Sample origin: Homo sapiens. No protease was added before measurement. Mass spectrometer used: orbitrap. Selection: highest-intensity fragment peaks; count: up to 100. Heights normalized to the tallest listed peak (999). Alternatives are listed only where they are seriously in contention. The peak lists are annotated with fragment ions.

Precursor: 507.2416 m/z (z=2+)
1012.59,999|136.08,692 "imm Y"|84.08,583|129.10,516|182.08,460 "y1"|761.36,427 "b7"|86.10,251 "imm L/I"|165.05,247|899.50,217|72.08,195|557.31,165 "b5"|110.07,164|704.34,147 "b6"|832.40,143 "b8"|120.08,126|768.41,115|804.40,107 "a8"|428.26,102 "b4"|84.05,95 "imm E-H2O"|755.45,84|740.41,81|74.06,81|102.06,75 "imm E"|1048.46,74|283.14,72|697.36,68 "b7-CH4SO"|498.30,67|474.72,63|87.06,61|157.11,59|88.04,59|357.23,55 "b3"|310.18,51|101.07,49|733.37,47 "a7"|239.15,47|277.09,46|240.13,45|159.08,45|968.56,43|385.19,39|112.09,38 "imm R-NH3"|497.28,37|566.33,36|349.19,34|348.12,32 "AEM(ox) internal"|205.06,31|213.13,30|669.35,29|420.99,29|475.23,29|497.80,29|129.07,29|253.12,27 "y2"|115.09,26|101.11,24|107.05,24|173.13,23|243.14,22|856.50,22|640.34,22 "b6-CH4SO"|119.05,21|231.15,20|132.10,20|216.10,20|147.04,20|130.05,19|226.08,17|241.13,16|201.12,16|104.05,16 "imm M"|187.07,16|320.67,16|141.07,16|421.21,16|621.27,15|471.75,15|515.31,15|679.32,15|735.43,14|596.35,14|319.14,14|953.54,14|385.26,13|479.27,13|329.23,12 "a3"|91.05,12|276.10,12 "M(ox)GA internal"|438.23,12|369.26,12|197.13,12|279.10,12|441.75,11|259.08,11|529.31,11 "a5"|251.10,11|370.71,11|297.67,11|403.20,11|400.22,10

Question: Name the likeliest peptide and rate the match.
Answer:
#1 RSIAEM(ox)GAY | 99%

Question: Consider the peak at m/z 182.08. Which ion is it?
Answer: At m/z 182.08: y1, corresponding to the last residue (Y), charge 1+.

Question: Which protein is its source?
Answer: Eukaryotic translation initiation factor 2 subunit 1 (EIF2S1, P05198), residues 25 to 33.

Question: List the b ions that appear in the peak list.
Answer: b3, b4, b5, b6, b7 and b8.